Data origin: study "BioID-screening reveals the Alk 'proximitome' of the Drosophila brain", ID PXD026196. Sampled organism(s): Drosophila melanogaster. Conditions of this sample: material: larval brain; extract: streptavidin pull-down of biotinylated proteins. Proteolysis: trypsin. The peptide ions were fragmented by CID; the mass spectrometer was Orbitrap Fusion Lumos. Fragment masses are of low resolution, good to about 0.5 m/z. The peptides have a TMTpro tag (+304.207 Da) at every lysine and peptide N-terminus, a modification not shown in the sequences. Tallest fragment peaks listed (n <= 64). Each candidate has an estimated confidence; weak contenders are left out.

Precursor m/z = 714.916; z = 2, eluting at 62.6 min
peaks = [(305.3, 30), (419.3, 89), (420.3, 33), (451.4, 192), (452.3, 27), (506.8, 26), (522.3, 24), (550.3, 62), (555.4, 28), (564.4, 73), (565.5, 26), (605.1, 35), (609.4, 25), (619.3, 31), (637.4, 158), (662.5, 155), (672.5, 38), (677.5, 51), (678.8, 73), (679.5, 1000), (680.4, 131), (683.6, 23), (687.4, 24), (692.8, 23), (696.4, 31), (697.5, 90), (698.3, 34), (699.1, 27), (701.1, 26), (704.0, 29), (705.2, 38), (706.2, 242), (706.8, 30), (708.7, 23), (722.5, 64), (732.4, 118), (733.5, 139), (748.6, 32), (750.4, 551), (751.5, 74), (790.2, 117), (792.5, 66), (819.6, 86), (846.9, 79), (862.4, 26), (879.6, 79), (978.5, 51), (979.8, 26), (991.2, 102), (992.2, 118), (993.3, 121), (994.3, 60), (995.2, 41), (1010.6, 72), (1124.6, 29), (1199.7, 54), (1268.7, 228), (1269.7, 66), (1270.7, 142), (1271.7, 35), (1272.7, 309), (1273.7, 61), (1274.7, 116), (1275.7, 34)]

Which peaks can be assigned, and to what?
679.5 y3; 750.4 b4; 706.2 precursor-H2O(2+); 451.4 y1; 637.4 b3; 662.5 y3-NH3; 733.5 b4-NH3; 680.4 y3 iso1; 732.4 b4-H2O; 419.3 b1; 879.6 y5; 751.5 b4 iso1; 564.4 y2-H2O; 1010.6 y6; 792.5 y4; 550.3 b2; 978.5 b6; 420.3 b1 iso1; 619.3 b3-H2O; 452.3 y1 iso1; 565.5 y2-H2O iso1; 609.4 a3; 522.3 a2

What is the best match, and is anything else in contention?
- NMSIPMK (good)

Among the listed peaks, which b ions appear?
b1, b2, b3, b4 and b6.

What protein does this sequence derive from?
Protein still life, isoform SIF type 1 (sif, P91621), residues 1798 to 1804.

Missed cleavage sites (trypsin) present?
No missed cleavages.